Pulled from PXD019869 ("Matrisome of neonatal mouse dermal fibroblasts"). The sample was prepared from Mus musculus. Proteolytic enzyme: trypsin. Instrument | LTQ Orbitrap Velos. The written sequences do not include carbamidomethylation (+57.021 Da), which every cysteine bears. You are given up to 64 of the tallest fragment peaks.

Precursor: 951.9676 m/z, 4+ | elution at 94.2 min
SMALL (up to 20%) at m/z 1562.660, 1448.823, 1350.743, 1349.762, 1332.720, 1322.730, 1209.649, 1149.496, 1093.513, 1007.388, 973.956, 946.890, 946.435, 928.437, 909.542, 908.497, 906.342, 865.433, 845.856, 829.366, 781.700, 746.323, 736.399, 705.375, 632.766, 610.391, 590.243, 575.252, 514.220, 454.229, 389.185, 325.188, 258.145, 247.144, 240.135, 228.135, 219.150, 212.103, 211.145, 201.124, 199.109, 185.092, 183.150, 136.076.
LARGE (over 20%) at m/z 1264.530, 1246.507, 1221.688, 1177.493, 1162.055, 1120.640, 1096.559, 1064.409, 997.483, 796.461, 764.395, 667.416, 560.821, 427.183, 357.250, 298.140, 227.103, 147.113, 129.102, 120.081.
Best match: GSETSHCFTGLSPEAEYGVTVFVQTPNLEGPGVPIK
Confidence: 0.90
Chemical formula: C169H258N42O56S
Bonds covered: 16 of 35
Protein: Collagen alpha-1(XII) chain (Col12a1, Q60847)
Protein positions: 2254-2289
Protein's organism: Mus musculus
Stretches of unproven order: G1-F8, P13-E16, Y17-F22, P26-N27, P31-V33, P34-I35
Fragment matches: [(1120.640, "y11"), (357.250, "y3"), (1264.530, "b12"), (1177.493, "b11"), (667.416, "y7"), (1221.688, "y12"), (120.081, "Imm-F"), (1246.507, "b12-H2O"), (796.461, "y8"), (427.183, "PEAE internal"), (560.821, "y11²⁺"), (298.140, "PEA internal"), (227.103, "PE internal"), (129.102, "y1-H2O"), (147.113, "y1"), (1064.409, "b10"), (212.103, "PN internal"), (610.391, "y6"), (1332.720, "y13-NH3"), (219.150, "VF-CO internal"), (228.135, "VQ internal"), (247.144, "VF internal"), (136.076, "Imm-Y"), (1349.762, "y13"), (1448.823, "y14"), (201.124, "LS internal"), (183.150, "PI-CO internal"), (1149.496, "a11"), (1007.388, "b9"), (240.135, "GLS-H2O internal"), (590.243, "PEAEY internal"), (211.145, "PI internal"), (906.342, "b8"), (454.229, "PNLE internal"), (909.542, "y9"), (632.766, "b12²⁺"), (185.092, "SP internal"), (199.109, "TP internal"), (845.856, "b16²⁺"), (325.188, "PNL internal"), (946.890, "b18-H2O²⁺"), (258.145, "GLS internal")]